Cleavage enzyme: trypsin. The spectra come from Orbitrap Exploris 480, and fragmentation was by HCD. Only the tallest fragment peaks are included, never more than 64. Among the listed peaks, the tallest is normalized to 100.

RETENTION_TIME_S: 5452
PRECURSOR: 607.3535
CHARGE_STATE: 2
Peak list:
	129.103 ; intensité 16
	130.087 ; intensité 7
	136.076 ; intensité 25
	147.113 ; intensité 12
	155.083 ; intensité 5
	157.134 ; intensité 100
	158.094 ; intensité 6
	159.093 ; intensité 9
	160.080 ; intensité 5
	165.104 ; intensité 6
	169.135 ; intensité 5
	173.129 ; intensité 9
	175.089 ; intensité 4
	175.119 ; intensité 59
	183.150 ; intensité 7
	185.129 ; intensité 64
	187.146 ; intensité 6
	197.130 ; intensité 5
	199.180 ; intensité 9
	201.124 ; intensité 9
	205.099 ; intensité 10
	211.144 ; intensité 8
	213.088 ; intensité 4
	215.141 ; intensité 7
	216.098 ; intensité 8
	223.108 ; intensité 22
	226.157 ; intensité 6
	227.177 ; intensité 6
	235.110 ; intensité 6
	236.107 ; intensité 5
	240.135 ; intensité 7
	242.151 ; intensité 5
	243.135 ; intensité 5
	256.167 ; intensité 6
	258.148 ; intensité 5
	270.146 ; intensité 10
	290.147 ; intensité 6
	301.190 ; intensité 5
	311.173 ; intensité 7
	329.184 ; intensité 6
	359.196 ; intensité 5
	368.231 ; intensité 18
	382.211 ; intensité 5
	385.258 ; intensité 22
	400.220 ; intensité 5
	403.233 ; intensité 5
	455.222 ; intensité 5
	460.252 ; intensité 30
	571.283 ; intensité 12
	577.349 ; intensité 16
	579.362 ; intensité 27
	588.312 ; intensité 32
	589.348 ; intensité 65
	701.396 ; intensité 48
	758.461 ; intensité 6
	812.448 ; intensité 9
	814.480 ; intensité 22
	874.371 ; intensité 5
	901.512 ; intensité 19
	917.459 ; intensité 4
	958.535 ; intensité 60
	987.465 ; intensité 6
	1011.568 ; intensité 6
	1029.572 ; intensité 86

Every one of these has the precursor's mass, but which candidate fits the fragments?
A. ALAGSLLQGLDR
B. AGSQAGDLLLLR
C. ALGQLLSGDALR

Option A: ALAGSLLQGLDR. b and y ions that find a matching peak: 13 for A, 2 for B and 4 for C.

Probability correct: 90%
Annotated peaks: 157.134 (a2), 158.094 (y1-17), 173.129 (internal SL-28), 175.119 (y1), 185.129 (b2), 199.180 (internal LL-28), 201.124 (internal SL), 216.098 (internal AGS), 227.177 (internal LL), 242.151 (internal LQ), 256.167 (b3), 290.147 (y2), 329.184 (internal LAGS), 382.211 (b5-18), 400.220 (b5), 403.233 (y3), 460.252 (y4), 571.283 (y5-17), 588.312 (y5), 701.396 (y6), 814.480 (y7), 901.512 (y8), 958.535 (y9), 1011.568 (y10-18), 1029.572 (y10)